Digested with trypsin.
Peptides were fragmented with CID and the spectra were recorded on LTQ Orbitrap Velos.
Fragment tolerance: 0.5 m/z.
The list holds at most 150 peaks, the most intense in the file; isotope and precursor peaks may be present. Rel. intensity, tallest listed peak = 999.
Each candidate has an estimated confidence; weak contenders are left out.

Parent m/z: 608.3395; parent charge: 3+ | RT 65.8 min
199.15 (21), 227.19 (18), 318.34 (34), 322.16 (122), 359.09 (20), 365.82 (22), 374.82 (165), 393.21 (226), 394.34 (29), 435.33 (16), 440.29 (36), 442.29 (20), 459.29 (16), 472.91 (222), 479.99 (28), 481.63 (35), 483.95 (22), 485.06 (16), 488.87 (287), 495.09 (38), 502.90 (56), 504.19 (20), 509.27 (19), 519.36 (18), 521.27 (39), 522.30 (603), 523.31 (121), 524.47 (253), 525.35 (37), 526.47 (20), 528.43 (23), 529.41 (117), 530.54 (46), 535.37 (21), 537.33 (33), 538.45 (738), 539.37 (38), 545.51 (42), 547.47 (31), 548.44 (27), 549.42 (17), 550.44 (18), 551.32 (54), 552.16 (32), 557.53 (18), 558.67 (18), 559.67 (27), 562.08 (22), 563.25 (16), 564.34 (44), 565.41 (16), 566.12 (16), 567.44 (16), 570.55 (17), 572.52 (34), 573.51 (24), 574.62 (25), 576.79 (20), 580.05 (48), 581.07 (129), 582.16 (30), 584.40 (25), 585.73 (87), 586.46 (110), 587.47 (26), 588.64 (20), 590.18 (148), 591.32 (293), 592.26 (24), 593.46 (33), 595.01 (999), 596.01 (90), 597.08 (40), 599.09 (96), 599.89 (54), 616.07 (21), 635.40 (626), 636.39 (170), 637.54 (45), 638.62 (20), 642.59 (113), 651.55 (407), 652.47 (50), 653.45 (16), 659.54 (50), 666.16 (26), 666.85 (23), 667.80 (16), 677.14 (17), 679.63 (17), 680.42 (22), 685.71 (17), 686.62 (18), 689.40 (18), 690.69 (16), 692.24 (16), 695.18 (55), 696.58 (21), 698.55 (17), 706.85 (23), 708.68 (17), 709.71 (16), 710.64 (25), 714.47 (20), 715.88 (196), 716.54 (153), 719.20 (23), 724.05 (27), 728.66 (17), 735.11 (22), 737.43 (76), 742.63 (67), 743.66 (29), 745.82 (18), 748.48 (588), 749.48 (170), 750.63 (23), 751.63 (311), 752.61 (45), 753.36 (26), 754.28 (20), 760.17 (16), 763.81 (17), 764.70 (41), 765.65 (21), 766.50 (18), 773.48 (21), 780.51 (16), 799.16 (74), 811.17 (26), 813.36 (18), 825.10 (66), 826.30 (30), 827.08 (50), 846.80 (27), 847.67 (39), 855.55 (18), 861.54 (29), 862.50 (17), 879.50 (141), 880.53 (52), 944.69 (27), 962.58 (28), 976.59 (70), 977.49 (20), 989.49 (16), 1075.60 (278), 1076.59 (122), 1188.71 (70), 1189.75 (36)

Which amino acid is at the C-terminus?
Arginine, R.

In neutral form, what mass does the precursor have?
Using (m/z − 1.00728) × 3, the mass is 1821.997 Da.

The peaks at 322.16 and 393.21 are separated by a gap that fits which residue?
gap=71.05; residue=alanine (A); residue mass=71.04

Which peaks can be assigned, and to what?
y2 +FR at 322.16; y3 +A at 393.21; y4 +E at 522.30; y6 +LL at 748.48; y6++ at 374.82; y8++ +PV at 472.91; b8 at 879.50; b8++ at 440.29; b9 +P at 976.59; b9++ at 488.87; b10 +V at 1075.60; b10++ at 538.45; b12++ +LL at 651.55; b13++ +E at 715.88; b14++ +A at 751.63; b10-H2O++ at 529.41; b12-H2O++ at 642.59; y10++ or b11++ at 595.01; y5 or b6 at 635.40; y3 M+1 at 394.34; y4 M+1 at 523.31; y6 M+1 at 749.48; b8 M+1 at 880.53; b9 M+1 at 977.49; b10 M+1 at 1076.59

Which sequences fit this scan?
- ILAHLSEDPVLLEAFR	confident, 99%